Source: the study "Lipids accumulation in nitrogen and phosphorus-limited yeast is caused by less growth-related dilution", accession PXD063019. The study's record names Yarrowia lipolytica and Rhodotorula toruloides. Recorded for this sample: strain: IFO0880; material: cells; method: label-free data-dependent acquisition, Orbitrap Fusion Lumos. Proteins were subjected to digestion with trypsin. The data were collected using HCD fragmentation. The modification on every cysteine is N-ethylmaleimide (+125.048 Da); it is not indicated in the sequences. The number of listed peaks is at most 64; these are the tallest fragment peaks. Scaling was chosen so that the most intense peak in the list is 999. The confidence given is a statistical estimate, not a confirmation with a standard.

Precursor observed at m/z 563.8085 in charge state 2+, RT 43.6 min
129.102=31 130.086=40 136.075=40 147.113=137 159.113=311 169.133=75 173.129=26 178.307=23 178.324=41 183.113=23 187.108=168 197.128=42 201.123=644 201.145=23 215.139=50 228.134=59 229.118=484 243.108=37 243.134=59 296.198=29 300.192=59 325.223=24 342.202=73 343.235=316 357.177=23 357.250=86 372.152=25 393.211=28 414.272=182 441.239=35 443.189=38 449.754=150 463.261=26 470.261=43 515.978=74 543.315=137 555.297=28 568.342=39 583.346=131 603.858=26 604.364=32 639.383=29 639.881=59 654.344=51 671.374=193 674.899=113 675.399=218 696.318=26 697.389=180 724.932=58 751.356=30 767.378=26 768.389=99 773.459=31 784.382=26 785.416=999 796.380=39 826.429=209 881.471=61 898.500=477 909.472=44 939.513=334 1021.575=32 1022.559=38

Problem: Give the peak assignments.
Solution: {"147.113": "y1 +K", "343.235": "y3 +PV", "414.272": "y4 +A", "543.315": "y5 +E", "671.374": "y6 +Q", "785.416": "y7 +N", "393.211": "y7(2+)", "898.500": "y8 +I", "449.754": "y8(2+)", "229.118": "b2 +DL", "342.202": "b3 +I", "784.382": "b7", "129.102": "y1-H2O", "130.086": "y1-NH3", "325.223": "y3-H2O", "654.344": "y6-NH3", "768.389": "y7-NH3", "881.471": "y8-NH3", "441.239": "y8-NH3(2+)", "696.318": "b6-NH3", "201.123": "a2", "555.297": "precursor-NH3(2+)", "169.133": "internal PV-CO", "197.128": "internal PV", "228.134": "internal IN", "243.108": "internal NQ", "372.152": "internal NQE", "443.189": "internal NQEA"}

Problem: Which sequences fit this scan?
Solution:
1) DLINQEAPVK, probability 99%
Likely co-fragmented peptide: SVLENPEPIK, 2+, precursor 563.31. Ions: b2 187.108, b3 300.192, y3 357.250, y5 583.346, y6 697.389, y7 826.429, y8 939.513